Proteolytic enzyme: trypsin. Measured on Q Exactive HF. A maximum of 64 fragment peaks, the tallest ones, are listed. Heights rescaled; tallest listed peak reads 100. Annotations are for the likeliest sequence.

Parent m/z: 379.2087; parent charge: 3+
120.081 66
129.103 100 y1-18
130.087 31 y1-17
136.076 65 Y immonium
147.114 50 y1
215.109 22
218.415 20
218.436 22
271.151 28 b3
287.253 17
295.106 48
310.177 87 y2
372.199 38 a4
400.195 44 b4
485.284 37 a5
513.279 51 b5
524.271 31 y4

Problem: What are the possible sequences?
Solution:
#1 GGRELVVDYK, probability 99%

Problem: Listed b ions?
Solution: b3, b4 and b5.